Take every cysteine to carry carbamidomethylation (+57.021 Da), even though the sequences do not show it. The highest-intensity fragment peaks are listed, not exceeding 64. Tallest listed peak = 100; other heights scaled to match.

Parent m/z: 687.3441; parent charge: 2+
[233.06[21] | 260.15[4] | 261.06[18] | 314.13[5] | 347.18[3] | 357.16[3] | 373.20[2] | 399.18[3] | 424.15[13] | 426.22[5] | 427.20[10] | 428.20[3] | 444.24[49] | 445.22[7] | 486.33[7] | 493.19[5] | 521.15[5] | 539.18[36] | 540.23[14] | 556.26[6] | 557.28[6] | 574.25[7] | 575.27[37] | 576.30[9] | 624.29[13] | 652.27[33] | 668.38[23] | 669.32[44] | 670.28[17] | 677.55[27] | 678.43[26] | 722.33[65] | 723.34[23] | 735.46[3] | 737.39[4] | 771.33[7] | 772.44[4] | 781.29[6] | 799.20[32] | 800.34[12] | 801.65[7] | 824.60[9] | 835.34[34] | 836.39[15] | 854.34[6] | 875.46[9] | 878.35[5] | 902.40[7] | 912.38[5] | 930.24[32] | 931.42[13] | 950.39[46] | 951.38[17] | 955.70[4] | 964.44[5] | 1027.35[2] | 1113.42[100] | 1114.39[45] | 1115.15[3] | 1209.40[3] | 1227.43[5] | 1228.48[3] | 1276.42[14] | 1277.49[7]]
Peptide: PYYDLFMPSLK
How sure: 0.75
Lower-ranked matches: PYYDIFMPSLK (prob. 0.25)
I/L variants: identical fragment masses.
Assigned peaks (first sequence): 1113.42 -> y9; 722.33 -> y6; 444.24 -> y4; 950.39 -> y8; 575.27 -> y5; 539.18 -> b4; 835.34 -> y7; 652.27 -> b5; 930.24 -> b7; 799.20 -> b6; 723.34 -> y6 isotope; 233.06 -> a2; 261.06 -> b2; 951.38 -> y8 isotope; 836.39 -> y7 isotope; 1276.42 -> y10; 540.23 -> b4 isotope; 424.15 -> b3; 624.29 -> a5; 931.42 -> b7 isotope; 800.34 -> b6 isotope; 427.20 -> y4-NH3; 576.30 -> y5 isotope; 445.22 -> y4 isotope; 902.40 -> a7; 771.33 -> a6; 1277.49 -> y10 isotope; 781.29 -> b6-H2O; 426.22 -> y4-H2O; 521.15 -> b4-H2O; 1227.43 -> b10; 912.38 -> b7-H2O; 260.15 -> y2; 347.18 -> y3; 428.20 -> y4-NH3 isotope; 1209.40 -> b10-H2O; 1228.48 -> b10 isotope; 1027.35 -> b8

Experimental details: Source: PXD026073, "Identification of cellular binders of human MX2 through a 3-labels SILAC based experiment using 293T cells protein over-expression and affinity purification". The material is from Homo sapiens. Conditions of this sample: strain: 293T; material: cell lysate; extract: streptavidin affinity purification. Digestion: trypsin. Acquisition was done on LTQ Orbitrap Velos. Fragment m/z values are accurate only to about 0.5.